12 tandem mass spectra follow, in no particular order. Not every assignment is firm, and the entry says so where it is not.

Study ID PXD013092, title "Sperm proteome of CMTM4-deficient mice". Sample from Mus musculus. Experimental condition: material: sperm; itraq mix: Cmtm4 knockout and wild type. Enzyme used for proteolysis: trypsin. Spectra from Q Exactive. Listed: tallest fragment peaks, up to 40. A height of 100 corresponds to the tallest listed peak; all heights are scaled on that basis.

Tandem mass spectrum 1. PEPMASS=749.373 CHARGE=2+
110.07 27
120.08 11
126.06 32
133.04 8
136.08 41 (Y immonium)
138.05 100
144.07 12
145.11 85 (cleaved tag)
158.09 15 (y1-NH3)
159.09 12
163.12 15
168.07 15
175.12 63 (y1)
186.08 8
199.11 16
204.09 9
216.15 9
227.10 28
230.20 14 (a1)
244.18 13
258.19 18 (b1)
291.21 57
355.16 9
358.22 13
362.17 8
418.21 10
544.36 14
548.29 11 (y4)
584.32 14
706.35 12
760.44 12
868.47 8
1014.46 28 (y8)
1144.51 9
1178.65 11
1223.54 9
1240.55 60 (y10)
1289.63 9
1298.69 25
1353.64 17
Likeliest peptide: [iTRAQ4plex]-LPEYSSEEIMR (probable, 90%)
Matched intensity: 38%; Protein: E3 ubiquitin-protein ligase HECTD1 (Hectd1, Q69ZR2)

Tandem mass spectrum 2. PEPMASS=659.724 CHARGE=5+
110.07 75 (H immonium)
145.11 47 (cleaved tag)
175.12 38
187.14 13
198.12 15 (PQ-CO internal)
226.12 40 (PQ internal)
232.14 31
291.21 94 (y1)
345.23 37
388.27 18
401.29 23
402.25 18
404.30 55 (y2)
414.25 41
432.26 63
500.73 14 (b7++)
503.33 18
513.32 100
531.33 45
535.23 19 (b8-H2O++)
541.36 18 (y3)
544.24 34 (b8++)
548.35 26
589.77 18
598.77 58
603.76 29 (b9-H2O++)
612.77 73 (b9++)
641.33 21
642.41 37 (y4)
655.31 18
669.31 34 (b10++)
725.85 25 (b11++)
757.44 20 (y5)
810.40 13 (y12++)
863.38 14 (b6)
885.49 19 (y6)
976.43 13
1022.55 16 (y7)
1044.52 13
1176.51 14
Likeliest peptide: [iTRAQ4plex]-QQSNTC[Carbamidomethyl]HSHLLPQPQEDQHQDTHLK[iTRAQ4plex] (secure, 99%)
Matched intensity: 52%; Protein: Dipeptidase 3 (Dpep3, Q9DA79)

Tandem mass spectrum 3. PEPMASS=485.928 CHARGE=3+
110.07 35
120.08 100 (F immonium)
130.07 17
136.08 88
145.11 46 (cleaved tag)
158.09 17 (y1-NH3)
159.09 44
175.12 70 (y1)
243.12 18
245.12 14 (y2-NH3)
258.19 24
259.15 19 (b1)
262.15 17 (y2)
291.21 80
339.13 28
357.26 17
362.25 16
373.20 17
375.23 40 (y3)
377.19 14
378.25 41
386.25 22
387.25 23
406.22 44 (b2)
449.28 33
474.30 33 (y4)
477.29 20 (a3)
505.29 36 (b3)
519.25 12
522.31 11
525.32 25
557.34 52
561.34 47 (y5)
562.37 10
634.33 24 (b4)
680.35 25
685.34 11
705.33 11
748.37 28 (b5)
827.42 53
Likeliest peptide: [iTRAQ4plex]-NFVENFSVISR (secure, 99%)
Matched intensity: 43%; Protein: Elongator complex protein 2 (Elp2, Q91WG4)

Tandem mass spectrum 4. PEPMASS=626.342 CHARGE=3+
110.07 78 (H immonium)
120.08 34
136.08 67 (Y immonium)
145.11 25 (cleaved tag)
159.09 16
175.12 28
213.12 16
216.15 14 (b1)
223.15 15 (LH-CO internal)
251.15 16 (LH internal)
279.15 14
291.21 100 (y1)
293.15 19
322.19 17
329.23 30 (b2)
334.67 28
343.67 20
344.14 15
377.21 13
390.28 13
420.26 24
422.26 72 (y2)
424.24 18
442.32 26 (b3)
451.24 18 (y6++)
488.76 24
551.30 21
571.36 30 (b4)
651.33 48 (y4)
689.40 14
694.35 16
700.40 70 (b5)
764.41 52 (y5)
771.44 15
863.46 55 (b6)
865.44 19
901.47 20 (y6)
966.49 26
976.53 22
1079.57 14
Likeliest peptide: [iTRAQ4plex]-AIIEEYLHLNDMK[iTRAQ4plex] (secure, 99%)
Matched intensity: 62%; Protein: Eukaryotic translation initiation factor 4 gamma 1 (Eif4g1, Q6NZJ6)

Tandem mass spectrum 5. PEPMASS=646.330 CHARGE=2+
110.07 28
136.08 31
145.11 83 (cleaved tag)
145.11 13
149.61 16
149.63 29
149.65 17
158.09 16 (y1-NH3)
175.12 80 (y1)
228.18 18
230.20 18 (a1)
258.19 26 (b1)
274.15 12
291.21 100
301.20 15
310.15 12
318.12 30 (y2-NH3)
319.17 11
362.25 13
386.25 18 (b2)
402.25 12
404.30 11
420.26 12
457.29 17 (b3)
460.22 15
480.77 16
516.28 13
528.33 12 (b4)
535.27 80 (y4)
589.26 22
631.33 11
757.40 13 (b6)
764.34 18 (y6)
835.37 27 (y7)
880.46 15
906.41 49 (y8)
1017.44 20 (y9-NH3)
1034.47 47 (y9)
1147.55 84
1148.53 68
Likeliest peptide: [iTRAQ4plex]-LQAANDSIC[Carbamidomethyl]R (secure, 99%)
Matched intensity: 48%; Protein: Biogenesis of lysosome-related organelles complex 1 subunit 5 (Bloc1s5, Q8R015)

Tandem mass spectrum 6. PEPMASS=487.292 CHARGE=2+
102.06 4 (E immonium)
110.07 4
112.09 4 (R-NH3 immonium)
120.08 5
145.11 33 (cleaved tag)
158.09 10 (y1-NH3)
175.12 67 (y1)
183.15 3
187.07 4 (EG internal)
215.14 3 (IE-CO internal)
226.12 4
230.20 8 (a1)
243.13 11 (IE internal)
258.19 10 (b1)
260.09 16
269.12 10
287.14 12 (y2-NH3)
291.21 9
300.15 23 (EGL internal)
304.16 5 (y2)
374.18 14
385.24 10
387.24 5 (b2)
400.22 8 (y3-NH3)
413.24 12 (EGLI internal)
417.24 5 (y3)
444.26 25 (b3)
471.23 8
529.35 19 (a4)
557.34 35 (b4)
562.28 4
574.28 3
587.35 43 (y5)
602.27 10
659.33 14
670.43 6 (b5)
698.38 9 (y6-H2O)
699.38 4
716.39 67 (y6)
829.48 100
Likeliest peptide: [iTRAQ4plex]-IEGLIER (secure, 98%)
Matched intensity: 66%

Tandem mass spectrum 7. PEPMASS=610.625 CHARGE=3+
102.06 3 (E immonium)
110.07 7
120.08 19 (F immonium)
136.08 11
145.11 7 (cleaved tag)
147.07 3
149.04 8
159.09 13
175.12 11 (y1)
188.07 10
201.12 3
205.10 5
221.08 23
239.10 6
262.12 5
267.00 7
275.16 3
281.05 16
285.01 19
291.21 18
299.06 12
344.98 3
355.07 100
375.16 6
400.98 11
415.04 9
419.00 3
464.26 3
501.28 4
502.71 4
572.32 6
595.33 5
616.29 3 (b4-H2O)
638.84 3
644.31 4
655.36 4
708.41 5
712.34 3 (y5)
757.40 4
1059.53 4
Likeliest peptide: [iTRAQ4plex]-ELC[Carbamidomethyl]SLNQEDFFQR (uncertain, 60%)

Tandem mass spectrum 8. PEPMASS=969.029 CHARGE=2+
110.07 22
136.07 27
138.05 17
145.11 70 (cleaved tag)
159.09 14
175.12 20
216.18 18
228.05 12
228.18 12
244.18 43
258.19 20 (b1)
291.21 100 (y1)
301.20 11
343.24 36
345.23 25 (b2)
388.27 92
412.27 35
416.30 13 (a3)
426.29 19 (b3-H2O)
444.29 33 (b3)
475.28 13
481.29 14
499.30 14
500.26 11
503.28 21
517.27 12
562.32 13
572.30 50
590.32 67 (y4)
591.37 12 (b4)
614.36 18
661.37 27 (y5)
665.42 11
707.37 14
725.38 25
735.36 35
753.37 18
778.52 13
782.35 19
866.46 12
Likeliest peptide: [iTRAQ4plex]-LSVFSTVDSPVAPSDK[iTRAQ4plex] (probable, 90%)
Matched intensity: 36%; Protein: Presequence protease, mitochondrial (Pitrm1, Q8K411)

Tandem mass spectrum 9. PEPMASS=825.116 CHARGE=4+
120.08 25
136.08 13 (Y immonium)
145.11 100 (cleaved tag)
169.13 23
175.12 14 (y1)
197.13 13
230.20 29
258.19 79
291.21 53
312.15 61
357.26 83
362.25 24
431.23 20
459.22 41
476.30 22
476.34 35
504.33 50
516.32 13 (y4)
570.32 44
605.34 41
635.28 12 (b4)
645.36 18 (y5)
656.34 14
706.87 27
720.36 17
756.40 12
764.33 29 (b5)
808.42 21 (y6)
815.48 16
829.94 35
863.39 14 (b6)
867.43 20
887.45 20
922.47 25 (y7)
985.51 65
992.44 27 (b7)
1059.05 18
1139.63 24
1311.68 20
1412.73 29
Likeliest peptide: [iTRAQ4plex]-MTEEEVEMLVAGHEDSNGC[Carbamidomethyl]INYEELVR (probable, 90%)
Matched intensity: 23%

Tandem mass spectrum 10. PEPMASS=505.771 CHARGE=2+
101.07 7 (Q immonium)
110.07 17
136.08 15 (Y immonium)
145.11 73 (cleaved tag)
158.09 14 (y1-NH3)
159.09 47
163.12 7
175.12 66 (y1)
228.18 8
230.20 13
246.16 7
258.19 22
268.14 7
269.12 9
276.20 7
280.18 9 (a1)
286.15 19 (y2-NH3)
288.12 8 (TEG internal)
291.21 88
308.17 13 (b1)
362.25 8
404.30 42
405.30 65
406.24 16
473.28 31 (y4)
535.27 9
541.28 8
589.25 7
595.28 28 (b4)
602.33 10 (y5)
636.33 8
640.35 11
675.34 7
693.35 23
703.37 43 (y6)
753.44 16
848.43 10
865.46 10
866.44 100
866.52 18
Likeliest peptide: [iTRAQ4plex]-YTEGIQR (secure, 99%)
Matched intensity: 36%; Protein: Dynein, axonemal, heavy chain 10 (Dnah10, D3YYQ8)

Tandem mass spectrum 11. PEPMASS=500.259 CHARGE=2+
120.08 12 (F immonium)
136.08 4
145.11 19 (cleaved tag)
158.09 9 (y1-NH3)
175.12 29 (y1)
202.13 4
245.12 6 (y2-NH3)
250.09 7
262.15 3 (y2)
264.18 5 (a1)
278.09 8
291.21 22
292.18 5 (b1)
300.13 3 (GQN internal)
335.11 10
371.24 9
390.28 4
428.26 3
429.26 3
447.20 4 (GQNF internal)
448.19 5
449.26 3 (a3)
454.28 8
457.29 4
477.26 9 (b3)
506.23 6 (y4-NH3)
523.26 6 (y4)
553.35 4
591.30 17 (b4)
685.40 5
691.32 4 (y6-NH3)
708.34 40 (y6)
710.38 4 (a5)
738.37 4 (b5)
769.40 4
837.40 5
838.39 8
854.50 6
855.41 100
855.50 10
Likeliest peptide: [iTRAQ4plex]-FGQNFSR (secure, 99%)
Matched intensity: 45%; Protein: Ly6/PLAUR domain containing 10 (Lypd10, Q810N3)

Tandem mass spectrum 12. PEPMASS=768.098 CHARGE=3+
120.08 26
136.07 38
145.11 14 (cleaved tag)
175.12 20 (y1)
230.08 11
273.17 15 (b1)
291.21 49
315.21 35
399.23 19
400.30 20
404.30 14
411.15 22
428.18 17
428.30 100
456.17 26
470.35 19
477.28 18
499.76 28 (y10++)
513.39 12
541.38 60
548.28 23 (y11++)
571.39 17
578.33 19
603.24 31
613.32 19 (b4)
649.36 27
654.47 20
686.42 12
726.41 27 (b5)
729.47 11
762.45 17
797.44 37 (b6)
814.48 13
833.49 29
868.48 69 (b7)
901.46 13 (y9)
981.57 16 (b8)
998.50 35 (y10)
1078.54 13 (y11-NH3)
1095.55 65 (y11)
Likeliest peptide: [iTRAQ4plex]-QPWGLAALLLPPGSGHTSLSR (secure, 99%)
Matched intensity: 37%; Protein: Poly(A) RNA polymerase, mitochondrial (Mtpap, Q9D0D3)